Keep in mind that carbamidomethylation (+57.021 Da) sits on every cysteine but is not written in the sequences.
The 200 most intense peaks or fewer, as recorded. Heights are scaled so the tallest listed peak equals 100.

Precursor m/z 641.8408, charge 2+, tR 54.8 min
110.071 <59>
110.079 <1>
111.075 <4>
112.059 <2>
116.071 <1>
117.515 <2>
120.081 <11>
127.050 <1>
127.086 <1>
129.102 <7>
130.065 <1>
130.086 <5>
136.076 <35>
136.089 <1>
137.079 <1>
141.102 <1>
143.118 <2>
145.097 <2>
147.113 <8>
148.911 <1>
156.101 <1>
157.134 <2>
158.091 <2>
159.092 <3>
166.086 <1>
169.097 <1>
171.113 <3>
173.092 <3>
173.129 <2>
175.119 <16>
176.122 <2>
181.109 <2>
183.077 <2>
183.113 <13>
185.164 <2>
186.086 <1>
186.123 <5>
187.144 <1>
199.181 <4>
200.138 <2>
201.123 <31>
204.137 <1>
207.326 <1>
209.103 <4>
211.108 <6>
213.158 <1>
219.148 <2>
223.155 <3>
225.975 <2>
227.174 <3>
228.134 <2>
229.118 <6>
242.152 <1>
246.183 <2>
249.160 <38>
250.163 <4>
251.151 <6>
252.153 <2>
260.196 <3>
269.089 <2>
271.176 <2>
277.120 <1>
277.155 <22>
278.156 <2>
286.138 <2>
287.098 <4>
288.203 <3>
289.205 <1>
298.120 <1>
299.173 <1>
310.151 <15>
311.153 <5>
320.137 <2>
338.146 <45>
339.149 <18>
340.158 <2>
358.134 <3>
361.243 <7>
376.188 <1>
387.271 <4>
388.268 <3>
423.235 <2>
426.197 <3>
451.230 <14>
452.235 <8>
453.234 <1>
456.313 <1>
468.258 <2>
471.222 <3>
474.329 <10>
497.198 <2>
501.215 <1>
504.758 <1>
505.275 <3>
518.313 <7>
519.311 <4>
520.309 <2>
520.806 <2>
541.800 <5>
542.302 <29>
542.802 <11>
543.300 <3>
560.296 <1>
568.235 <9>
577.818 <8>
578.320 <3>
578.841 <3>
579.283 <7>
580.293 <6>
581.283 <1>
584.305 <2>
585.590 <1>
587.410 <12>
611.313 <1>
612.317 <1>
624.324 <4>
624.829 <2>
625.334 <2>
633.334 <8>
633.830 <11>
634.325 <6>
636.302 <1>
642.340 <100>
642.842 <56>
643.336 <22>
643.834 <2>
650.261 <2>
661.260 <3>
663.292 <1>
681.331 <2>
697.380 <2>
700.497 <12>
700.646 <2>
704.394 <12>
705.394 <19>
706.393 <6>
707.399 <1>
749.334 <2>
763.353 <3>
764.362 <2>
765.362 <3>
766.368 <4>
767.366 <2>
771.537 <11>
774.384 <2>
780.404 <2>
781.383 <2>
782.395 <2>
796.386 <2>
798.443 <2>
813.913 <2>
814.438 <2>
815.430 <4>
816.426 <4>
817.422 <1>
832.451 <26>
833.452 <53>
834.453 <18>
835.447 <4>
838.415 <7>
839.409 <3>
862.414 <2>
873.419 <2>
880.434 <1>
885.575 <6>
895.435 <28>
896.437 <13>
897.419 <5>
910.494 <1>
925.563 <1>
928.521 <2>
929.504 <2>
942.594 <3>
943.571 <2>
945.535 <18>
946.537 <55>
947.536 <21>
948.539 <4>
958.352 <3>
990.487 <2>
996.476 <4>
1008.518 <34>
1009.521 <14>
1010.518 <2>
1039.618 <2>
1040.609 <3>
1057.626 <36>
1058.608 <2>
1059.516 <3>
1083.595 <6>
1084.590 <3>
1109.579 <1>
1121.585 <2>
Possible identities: {"(+42.01)-SAHLQWMVIR": "99%"}
Modified residues: acetylation on the N-terminus
Molecular formula: C58H91N17O14S
Calculated monoisotopic mass: 1281.6652 Da
Precursor mass error: +1.4 ppm
Intensity explained: 22%
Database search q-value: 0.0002
Taxon: Scophthalmus maximus
Neutral mass: 1281.667 Da
Order taken from the database: S1-A2
Annotated peaks:
ion	m/z
immonium H	110.071
immonium H isotope	111.075
y1-17	158.091
immonium W	159.092
a2	173.092
y1	175.119
y1 isotope	176.122
b2-18	183.077
y2-17	271.176
y2	288.203
y2 isotope	289.205
a3	310.151
a3 isotope	311.153
b3-18	320.137
b3	338.146
b3 isotope	339.149
y3	387.271
a4	423.235
b4	451.230
b4 isotope	452.235
y4	518.313
y4 isotope	519.311
y8^2+	541.800
b5	579.283
y5	704.394
b6	765.362
y6-17	815.430
y6-17 isotope	816.426
y6	832.451
y7	945.535

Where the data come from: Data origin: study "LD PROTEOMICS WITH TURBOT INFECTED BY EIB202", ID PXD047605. The origin of the sample is Scophthalmus maximus. Conditions of this sample: material: liver lipid droplets; time: 48 hours post-injection; treatment: PBS injection (control). enzyme=trypsin. Data were collected with HCD fragmentation on Q Exactive HF.